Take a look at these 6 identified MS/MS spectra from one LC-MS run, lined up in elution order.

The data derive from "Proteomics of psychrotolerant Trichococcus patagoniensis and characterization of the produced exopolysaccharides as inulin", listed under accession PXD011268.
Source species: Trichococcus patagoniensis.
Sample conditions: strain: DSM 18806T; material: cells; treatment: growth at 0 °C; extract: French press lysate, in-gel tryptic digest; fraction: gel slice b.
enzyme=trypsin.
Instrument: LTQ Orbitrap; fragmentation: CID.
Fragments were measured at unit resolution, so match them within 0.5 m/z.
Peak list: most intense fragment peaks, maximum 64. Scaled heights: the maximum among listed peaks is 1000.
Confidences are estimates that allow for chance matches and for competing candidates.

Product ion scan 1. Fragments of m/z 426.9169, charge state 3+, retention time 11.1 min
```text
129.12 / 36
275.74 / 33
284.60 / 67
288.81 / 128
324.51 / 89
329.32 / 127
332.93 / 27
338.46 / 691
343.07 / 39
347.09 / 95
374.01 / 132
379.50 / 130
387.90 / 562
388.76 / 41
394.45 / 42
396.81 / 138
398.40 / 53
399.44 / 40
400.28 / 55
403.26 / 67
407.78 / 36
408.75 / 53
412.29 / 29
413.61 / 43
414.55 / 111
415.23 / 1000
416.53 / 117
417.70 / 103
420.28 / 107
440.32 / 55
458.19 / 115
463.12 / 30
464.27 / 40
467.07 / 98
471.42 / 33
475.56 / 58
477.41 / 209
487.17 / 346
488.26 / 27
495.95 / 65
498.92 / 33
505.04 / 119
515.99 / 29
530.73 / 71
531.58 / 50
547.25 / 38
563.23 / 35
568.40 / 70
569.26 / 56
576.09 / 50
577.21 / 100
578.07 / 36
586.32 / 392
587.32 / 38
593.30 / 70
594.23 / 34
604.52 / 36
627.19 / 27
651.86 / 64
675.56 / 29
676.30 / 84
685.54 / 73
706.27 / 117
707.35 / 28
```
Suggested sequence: QKSHIVVGTPGR
Conf.: 0.99
Formula: C55H95N19O16; Calculated monoisotopic mass: 1277.7204 Da; Backbone bonds with an ion: 4 of 11; Species: Trichococcus patagoniensis; Measured neutral mass: 1277.729 Da; Order not shown by the fragments: Q1-I5, G8-T9, P10-R12
Marked peaks:
329.32 → y3
338.46 → b6-H2O^2
347.09 → b6^2
387.90 → b7-H2O^2
396.81 → b7^2
412.29 → y4-H2O
416.53 → b8-H2O^2
467.07 → b9-H2O^2
487.17 → y5
488.26 → y5 M+1
586.32 → y6
587.32 → y6 M+1
685.54 → y7

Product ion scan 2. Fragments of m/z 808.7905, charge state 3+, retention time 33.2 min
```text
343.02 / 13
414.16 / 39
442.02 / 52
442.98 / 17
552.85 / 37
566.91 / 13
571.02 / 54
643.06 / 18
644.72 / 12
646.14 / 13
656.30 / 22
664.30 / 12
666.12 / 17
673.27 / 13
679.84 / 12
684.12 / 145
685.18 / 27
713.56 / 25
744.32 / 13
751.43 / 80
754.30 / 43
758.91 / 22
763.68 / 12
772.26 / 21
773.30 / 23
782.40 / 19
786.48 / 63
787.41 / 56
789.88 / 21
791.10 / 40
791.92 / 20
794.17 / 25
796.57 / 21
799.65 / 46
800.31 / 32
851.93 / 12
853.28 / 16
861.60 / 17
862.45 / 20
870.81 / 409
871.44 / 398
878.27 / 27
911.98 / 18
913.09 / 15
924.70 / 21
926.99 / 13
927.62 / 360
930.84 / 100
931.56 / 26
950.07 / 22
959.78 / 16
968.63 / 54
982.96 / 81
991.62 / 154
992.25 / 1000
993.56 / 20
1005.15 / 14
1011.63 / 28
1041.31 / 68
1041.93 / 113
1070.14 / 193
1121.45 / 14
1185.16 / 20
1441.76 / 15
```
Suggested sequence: GDLGVEIPTEEVPIAQKM[Oxidation]LIKK
Conf.: 0.90
Formula: C108H186N26O34S; Calculated monoisotopic mass: 2423.3345 Da; Backbone bonds with an ion: 7 of 21; Species: Trichococcus patagoniensis; Measured neutral mass: 2423.350 Da; Order not shown by the fragments: P8-K22
Marked peaks:
442.02 → b5
442.98 → b5 M+1
571.02 → b6
684.12 → b7
685.18 → b7 M+1
751.43 → y20^3
789.88 → y21^3
870.81 → y15^2
927.62 → y16^2
982.96 → y17-H2O^2
992.25 → y17^2
1041.93 → y18^2
1070.14 → y19^2

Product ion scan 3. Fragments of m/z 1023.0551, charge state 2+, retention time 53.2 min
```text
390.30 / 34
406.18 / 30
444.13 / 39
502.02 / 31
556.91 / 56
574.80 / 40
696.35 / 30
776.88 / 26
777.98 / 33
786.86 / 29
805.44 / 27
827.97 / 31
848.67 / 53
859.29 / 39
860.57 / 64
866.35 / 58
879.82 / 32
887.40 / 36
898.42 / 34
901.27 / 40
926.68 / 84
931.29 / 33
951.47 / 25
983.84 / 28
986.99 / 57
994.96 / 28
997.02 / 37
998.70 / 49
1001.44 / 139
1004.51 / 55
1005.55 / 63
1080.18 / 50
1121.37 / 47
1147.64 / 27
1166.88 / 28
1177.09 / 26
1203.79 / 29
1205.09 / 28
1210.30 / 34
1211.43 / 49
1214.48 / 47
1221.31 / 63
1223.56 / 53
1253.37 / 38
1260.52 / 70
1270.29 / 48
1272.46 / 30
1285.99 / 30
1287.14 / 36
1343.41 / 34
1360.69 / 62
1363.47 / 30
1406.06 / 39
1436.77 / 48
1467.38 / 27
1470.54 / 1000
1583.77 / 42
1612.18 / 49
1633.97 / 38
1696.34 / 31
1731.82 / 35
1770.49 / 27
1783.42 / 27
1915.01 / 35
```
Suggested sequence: TAAFALPILQNLTEEGTAGK
Conf.: 0.90
Formula: C91H149N23O30; Calculated monoisotopic mass: 2044.0841 Da; Backbone bonds with an ion: 5 of 19; Species: Trichococcus patagoniensis; Measured neutral mass: 2044.096 Da; Order not shown by the fragments: T1-F4, P7-I8, Q10-K20
Marked peaks:
444.13 → b5-H2O
827.97 → y16^2
887.40 → y9-H2O
898.42 → b9
1001.44 → y10-H2O
1147.64 → y11
1260.52 → y12
1470.54 → y14
1583.77 → y15

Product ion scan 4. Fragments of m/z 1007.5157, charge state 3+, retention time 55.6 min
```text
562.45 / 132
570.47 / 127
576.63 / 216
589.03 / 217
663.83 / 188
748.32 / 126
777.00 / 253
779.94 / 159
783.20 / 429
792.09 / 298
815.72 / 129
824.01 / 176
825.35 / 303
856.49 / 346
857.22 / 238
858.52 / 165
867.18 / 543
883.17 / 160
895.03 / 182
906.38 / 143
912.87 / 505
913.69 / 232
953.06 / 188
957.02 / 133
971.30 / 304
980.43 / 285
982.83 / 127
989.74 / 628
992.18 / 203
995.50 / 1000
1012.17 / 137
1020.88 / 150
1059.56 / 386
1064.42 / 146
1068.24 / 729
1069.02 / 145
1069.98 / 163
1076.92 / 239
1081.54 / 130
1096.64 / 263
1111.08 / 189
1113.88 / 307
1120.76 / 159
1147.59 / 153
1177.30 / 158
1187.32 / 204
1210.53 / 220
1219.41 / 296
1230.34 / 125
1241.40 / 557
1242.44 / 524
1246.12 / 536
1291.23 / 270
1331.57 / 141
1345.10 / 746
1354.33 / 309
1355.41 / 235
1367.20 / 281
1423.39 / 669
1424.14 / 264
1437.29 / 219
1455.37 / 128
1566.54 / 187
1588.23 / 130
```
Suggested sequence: LGILDANSSAEAVITGAELNTISDDDFLR
Conf.: 0.90
Formula: C129H210N34O49; Calculated monoisotopic mass: 3019.4986 Da; Backbone bonds with an ion: 10 of 28; Species: Trichococcus patagoniensis; Measured neutral mass: 3019.525 Da; Order not shown by the fragments: L1-A6, N7-V13, G16-E18, L19-N20, S23-F27
Marked peaks:
783.20 → y14^2
856.49 → b18^2
867.18 → y7
980.43 → y8
1020.88 → b21^2
1081.54 → y9
1177.30 → y10-H2O
1219.41 → y23^2
1241.40 → b13
1242.44 → b13 M+1
1354.33 → b14
1355.41 → b14 M+1
1367.20 → b27^2
1423.39 → b28^2

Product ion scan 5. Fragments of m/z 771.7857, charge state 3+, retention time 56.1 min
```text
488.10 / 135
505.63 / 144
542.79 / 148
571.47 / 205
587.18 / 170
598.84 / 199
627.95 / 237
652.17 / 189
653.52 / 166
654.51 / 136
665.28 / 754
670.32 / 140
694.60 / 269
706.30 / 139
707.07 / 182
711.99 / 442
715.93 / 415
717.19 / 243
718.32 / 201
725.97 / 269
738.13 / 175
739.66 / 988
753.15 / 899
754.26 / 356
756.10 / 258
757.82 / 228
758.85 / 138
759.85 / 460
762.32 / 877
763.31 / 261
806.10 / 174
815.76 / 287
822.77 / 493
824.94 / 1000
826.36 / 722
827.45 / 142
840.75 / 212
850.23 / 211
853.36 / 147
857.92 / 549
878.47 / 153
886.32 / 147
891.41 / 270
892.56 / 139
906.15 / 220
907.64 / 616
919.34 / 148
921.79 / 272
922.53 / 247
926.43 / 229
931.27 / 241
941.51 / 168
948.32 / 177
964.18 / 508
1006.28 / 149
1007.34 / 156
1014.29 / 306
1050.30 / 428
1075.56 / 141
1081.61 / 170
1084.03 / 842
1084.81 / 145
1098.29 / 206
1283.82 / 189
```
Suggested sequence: GTDILVATPGRLLDLIGQGYIK
Conf.: 0.99
Formula: C105H177N27O31; Calculated monoisotopic mass: 2312.3104 Da; Backbone bonds with an ion: 10 of 21; Species: Trichococcus patagoniensis; Measured neutral mass: 2312.335 Da; Order not shown by the fragments: T2-I4, T8-R11, L12-D14, Q18-I21
Marked peaks:
665.28 → y6
670.32 → b7
711.99 → b14^2
753.15 → y21^3
822.77 → y15^2
824.94 → b16^2
853.36 → b17^2
857.92 → y16^2
891.41 → y8
892.56 → y8 M+1
907.64 → y17^2
964.18 → y18^2
1081.61 → b11
1084.03 → b21^2

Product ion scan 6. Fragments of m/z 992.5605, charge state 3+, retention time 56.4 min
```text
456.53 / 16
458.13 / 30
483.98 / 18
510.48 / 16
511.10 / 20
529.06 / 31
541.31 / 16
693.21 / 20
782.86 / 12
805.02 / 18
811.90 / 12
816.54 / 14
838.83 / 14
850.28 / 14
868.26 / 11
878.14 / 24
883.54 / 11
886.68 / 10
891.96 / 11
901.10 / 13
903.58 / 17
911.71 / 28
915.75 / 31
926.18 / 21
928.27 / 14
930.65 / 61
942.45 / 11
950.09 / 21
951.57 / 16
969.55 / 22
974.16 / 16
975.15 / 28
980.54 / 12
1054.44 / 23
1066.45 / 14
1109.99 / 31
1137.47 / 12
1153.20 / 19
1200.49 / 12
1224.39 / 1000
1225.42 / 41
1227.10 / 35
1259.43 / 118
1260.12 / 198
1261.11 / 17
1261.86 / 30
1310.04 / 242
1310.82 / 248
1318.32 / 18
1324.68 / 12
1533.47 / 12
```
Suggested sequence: DAGLTAPEIDEIILVGGSTRIPAVIEAVR
Conf.: 0.90
Formula: C131H223N35O43; Calculated monoisotopic mass: 2974.6339 Da; Backbone bonds with an ion: 7 of 28; Species: Trichococcus patagoniensis; Measured neutral mass: 2974.660 Da; Order not shown by the fragments: D1-A2, P7-I9, D10-P22, A23-R29
Marked peaks:
458.13 → b5
529.06 → b6
911.71 → y26^3
930.65 → y27^3
1054.44 → y20^2
1109.99 → b22^2
1224.39 → y11 or y23^2
1260.12 → y24^2
1310.04 → y25^2